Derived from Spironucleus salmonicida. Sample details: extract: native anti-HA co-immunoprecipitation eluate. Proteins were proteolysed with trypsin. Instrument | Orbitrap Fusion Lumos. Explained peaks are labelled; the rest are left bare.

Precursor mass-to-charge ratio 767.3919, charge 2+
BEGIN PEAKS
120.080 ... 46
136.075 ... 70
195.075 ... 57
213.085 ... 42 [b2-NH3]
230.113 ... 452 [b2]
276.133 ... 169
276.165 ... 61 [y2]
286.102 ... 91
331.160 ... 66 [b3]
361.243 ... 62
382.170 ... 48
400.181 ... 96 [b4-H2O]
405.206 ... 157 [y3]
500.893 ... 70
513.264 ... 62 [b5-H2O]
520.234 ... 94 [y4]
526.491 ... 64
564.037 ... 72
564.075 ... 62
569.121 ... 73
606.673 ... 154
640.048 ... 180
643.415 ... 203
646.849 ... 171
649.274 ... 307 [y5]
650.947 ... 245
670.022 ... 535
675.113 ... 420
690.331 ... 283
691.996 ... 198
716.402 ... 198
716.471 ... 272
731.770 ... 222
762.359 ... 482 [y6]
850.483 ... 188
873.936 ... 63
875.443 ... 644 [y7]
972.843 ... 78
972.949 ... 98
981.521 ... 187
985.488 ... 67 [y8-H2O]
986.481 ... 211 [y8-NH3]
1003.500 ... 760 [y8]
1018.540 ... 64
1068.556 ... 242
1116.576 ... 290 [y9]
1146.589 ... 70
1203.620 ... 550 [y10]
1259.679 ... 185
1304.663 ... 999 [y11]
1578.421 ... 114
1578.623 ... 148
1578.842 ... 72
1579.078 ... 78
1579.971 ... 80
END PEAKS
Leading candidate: TQTSIQLLEDETR, very high, 99%
PTMs: none; Molecular formula: C63H108N18O26; Calculated mass: 1532.7682 Da; Explained intensity: 49%; Cleavages seen: 10 of 12; Observed mass: 1532.769 Da; Stretches of unproven order: T1-Q2, T12-R13